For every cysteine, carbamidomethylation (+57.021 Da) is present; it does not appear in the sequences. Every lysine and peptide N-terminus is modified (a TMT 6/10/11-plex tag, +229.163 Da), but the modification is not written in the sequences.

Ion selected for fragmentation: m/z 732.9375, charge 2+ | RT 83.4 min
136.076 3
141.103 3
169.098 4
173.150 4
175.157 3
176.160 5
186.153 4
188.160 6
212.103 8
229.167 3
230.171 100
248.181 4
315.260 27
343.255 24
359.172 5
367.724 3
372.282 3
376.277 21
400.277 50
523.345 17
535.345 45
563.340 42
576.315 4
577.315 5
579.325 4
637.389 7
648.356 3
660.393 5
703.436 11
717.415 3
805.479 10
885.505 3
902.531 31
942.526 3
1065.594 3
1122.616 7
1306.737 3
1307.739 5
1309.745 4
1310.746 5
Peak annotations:
m/z 376.277: y1
m/z 523.345: y2
m/z 637.389: y3
m/z 367.724: y4²⁺
m/z 805.479: y5
m/z 902.531: y6
m/z 1065.594: y7
m/z 1122.616: y8
m/z 343.255: b1
m/z 400.277: b2
m/z 563.340: b3
m/z 660.393: b4
m/z 942.526: b7
m/z 717.415: y4-NH3
m/z 885.505: y6-NH3
m/z 315.260: a1
m/z 372.282: a2
m/z 535.345: a3
m/z 141.103: PA-CO internal
m/z 169.098: PA internal
m/z 212.103: PN internal
m/z 359.172: PNF internal
m/z 136.076: imm. Y
m/z 230.171: tag ion
Hits:
#1 IGYPAPNFK, confident
Chemical formula: C65[13C]8H111N13[15N]2O16 | Matched intensity: 85% | Bonds covered: 8 of 8 | Organism: Mus musculus | Neutral mass: 1463.860 Da

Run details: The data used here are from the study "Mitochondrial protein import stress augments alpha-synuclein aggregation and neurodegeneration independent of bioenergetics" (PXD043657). The sample is from Mus musculus. Protease used: trypsin. For these measurements the instrument was Orbitrap Fusion Lumos.